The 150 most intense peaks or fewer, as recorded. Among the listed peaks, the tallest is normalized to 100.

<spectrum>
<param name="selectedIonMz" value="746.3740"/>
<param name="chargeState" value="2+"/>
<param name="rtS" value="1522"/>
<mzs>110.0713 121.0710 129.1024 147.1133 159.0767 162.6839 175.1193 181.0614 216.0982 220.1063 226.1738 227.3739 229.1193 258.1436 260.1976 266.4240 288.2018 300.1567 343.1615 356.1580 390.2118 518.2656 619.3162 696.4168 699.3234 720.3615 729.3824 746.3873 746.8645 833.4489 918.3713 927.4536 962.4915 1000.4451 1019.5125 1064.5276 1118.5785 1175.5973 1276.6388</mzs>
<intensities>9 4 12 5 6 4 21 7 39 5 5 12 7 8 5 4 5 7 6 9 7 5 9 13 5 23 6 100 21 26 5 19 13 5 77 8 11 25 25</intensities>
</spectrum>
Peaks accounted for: {"175.1193": "y1 +R", "390.2118": "y3 +NT", "518.2656": "y4 +Q", "619.3162": "y5 +T", "720.3615": "y6 +T", "833.4489": "y7 +L", "962.4915": "y8 +E", "1019.5125": "y9 +G", "1118.5785": "y10 +V", "1175.5973": "y11 +G", "1276.6388": "y12 +T", "216.0982": "b2 +SQ", "356.1580": "b4-H2O", "159.0767": "internal TG", "258.1436": "internal TGV", "300.1567": "internal GEL", "343.1615": "internal GVGE"}
Hits: {"SQTGVGELTTQNTR": "firm"}
Modified residues: none | Monoisotopic mass: 1490.7325 Da | Error: +0.6 ppm | Backbone bonds with an ion: 11 of 13 | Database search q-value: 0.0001 | Source protein: Exocyst complex component 4 (EXOC4, Q96A65) | Location: 935-948 | Stretches of unproven order: S1-Q2, N12-T13

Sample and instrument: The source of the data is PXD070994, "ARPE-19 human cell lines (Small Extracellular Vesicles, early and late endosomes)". organism=Homo sapiens. Sample details: strain: ARPE-19; material: small extracellular vesicles. The peptides result from digestion with trypsin. MS/MS acquired on Q Exactive HF.